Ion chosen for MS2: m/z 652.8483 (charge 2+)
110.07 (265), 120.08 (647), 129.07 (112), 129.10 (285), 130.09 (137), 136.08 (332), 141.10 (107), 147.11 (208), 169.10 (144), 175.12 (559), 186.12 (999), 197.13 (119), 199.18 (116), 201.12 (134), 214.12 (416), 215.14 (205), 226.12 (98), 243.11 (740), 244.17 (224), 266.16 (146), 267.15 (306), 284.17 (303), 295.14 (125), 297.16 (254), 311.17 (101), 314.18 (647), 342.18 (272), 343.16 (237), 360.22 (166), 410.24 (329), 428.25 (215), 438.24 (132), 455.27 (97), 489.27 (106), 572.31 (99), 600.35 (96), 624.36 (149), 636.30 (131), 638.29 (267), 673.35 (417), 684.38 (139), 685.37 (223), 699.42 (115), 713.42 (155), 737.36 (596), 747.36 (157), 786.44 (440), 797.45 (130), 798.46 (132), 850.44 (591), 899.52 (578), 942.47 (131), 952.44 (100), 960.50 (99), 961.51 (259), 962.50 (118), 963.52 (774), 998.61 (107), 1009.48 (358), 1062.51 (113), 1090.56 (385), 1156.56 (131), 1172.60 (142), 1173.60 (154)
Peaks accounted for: b2 at 129.07; y1-H2O at 129.10; y1-NH3 at 130.09; y1 at 147.11; int(GGV) at 214.12; b3 at 243.11; a4 at 314.18; b4 at 342.18; int(EGGV) at 343.16; y4 at 360.22; b5-NH3 at 438.24; b5 at 455.27; y5 at 489.27; y6 at 636.30; y7-CH4SO at 673.35; y7 at 737.36; y8-CH4SO at 786.44; y8 at 850.44; y9-CH4SO at 899.52; y9 at 963.52
Candidate: AGNVLLTM[Oxidation]EGGVK
Certainty: very high, 99%
Bonds covered: 9 of 12 | Protein match: Sterile20-like kinase, isoform B (Slik, Q9W179) | Protein's organism: Drosophila melanogaster

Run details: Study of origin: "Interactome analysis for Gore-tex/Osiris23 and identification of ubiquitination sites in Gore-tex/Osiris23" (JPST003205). Species: Drosophila melanogaster. The study asks how the ER protein Gore-tex/Osiris23 (Gox) drives nanopore formation in Drosophila olfactory hair cuticle through ER-phagy and endocytosis. Affinity purification mass spectrometry of tagged Gox expressed in S2 cells was used to find interacting proteins, and a PTM analysis mapped Gox ubiquitination sites. Proteins were cut into peptides with trypsin.